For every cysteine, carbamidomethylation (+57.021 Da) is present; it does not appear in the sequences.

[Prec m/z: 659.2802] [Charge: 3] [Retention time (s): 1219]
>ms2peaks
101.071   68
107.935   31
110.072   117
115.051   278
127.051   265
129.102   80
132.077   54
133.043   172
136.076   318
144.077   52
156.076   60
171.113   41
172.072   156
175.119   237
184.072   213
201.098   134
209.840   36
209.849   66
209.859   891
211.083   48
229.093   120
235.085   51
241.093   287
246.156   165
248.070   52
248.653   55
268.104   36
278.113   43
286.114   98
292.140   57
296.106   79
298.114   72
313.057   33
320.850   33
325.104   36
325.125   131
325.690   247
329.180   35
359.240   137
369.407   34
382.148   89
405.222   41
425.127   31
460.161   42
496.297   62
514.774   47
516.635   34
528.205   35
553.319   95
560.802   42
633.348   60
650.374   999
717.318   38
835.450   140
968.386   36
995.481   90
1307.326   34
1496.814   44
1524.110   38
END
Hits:
- GGGGGGGGSCYNCGQPGHLAR (confidence 99%)
Matched intensity: 61%; Bond coverage: 12 of 20; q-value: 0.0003; Observed mass: 1974.819 Da; Order not shown by the fragments: G6-N12, G14-Q15
Matched peaks:
101.071: imm(Q)
110.072: imm(H)
115.051: b2
133.043: imm(C(cam))
136.076: imm(Y)
144.077: a3
172.072: b3
175.119: y1
201.098: a4
211.083: b4-18
229.093: b4
246.156: y2
248.070: SC internal
248.653: y4^2
268.104: b5-18
278.113: YN internal
286.114: b5
292.140: PGH internal
325.125: b6-18
325.690: y6^2
359.240: y3
382.148: b7-18
405.222: PGHL internal
460.161: NCGQ internal
496.297: y4
553.319: y5
633.348: y6-17
650.374: y6
835.450: y8
995.481: y9

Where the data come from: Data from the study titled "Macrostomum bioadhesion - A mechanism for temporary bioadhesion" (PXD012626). The sample was prepared from Macrostomum lignano. The study identifies the proteins behind temporary adhesion in the flatworm Macrostomum lignano. Adhesive footprints from intact and tail-amputated worms, deglycosylated tail tissue, and lectin PNA pull-downs with blocked-lectin controls were analysed by LC-MS/MS after digestion with different proteases. Recorded for this sample: strain: DV1. Proteins were subjected to digestion with trypsin. The spectra come from Q Exactive, and fragmentation was by HCD.